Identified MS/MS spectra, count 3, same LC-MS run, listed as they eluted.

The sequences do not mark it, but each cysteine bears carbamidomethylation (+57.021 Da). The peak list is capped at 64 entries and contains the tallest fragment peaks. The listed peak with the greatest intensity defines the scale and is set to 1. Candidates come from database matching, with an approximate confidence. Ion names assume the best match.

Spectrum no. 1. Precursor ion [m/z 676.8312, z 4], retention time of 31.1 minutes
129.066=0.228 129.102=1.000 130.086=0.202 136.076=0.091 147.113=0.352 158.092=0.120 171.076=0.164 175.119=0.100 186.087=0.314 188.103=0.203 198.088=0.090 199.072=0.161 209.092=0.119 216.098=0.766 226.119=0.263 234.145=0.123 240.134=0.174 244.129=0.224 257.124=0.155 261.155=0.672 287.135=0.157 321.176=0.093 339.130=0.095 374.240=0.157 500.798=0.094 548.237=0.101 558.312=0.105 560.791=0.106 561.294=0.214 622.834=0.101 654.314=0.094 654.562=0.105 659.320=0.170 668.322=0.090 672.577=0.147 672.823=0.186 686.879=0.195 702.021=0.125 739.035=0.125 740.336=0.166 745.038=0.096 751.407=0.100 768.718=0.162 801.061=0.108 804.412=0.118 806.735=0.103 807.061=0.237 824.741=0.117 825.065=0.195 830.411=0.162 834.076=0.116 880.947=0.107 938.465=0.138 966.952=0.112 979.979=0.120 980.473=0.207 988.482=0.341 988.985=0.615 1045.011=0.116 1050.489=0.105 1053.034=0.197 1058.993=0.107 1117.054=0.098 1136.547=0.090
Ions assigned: 129.102 y1-H2O; 130.086 y1-NH3; 147.113 y1; 158.092 int(NA-CO); 186.087 int(NA); 188.103 a2; 198.088 b2-H2O; 199.072 b2-NH3; 216.098 b2; 244.129 y2-NH3; 257.124 int(ANA); 261.155 y2; 287.135 b3; 374.240 y3; 500.798 y9^2; 558.312 y10^2; 622.834 y11^2; 659.320 y17^3; 672.577 prec-NH3^4; 672.823 prec-NH3^4 isotope; 686.879 y12^2; 702.021 y18^3; 745.038 y19^3; 751.407 y13^2; 768.718 y20^3; 806.735 y21^3; 979.979 y17-NH3^2; 980.473 y17-NH3^2 isotope; 988.482 y17^2; 988.985 y17^2 isotope; 1117.054 y19^2
First choice: TNANAEKTDEEEKEDRAAQSLLNK
Confidence: very strong, 99%

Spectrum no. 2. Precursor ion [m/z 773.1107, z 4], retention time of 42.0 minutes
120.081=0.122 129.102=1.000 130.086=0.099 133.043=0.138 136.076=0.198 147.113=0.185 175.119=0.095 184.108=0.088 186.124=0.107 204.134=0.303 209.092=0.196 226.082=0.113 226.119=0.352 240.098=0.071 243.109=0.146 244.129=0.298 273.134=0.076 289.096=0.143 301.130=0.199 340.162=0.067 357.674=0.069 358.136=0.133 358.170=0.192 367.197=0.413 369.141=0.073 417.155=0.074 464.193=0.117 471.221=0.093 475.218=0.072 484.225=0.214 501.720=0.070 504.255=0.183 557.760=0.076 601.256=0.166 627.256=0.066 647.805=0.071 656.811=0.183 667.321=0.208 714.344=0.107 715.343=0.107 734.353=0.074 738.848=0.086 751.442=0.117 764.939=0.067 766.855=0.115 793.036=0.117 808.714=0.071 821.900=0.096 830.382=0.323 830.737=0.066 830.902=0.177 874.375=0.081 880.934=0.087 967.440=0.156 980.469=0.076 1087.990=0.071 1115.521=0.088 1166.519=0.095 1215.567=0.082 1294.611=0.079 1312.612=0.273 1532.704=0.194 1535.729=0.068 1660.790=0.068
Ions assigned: 120.081 Imm-F; 129.102 y1-H2O; 130.086 y1-NH3; 133.043 Imm-C(cam); 136.076 Imm-Y; 147.113 y1; 186.124 y2-H2O; 204.134 y2; 226.119 b2-H2O; 243.109 int(NQ); 244.129 b2; 289.096 int(CQ); 301.130 b5^2; 340.162 b3-H2O; 357.674 b6^2; 358.136 int(NQD); 358.170 b3; 367.197 y3; 417.155 int(CQQ); 464.193 int(HYY); 471.221 int(NQDL); 484.225 y7^2; 501.720 b8^2; 504.255 y4; 557.760 y8^2; 601.256 b5; 627.256 int(YYHY); 647.805 y10-H2O^2; 656.811 y10^2; 667.321 y5; 714.344 b6; 766.855 y12^2; 821.900 y13-H2O^2; 830.382 y6; 830.902 y13^2; 874.375 b7; 967.440 y7; 980.469 y16^2; 1215.567 y9; 1294.611 y10-H2O; 1312.612 y10; 1532.704 y12; 1660.790 y13
First choice: DKNQDLCQQEAVKGYPTFHYYHYGK
Confidence: very strong, 99%

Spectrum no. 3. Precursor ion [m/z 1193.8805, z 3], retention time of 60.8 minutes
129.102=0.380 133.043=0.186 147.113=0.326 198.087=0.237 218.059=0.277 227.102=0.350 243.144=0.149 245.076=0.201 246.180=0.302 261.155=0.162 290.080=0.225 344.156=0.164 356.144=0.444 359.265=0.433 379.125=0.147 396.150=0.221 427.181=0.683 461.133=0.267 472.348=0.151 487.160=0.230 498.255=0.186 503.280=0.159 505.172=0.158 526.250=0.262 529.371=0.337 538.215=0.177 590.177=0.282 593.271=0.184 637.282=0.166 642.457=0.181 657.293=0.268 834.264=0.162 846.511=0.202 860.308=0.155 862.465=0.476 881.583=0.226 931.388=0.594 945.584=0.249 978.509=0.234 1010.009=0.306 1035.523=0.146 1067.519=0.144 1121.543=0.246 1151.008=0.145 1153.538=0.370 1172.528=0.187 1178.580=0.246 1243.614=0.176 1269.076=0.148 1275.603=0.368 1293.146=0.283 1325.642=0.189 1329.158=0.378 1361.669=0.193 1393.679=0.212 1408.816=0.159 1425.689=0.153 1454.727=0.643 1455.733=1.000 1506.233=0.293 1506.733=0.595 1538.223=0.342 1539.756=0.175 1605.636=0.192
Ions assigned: 129.102 y1-H2O; 133.043 Imm-C(cam); 147.113 y1; 198.087 b3-H2O; 246.180 y2; 356.144 int(EPE); 359.265 y3; 427.181 int(PEEA); 472.348 y4; 487.160 b5-H2O; 505.172 b5; 526.250 int(PEEAV); 529.371 y5; 642.457 y6; 657.293 int(PEEAVM); 846.511 y8; 860.308 b8; 881.583 y9-CH4SO; 945.584 y9; 1010.009 y19^2; 1035.523 y20-CH4SO^2; 1067.519 y20^2; 1121.543 y22-CH4SO^2; 1153.538 y22^2; 1275.603 y24^2; 1408.816 y15-CH4SO; 1506.233 y29-CH4SO^2; 1506.733 y29-CH4SO^2 isotope; 1538.223 y29^2
First choice: GTGCEPEEAVMIGDDCRDDVGGAQDVGM[+15.9949]LGILVK
Confidence: strong, 90%

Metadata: The sample was obtained from Homo sapiens. Sample details: clinical group: histologically normal; time: fetal; material: ovary; extract: basic reversed-phase peptide fractionation; method: basic reversed-phase fractionation, LTQ Orbitrap Elite; fraction: 24. The sample was digested using trypsin. Fragment ions were generated by HCD.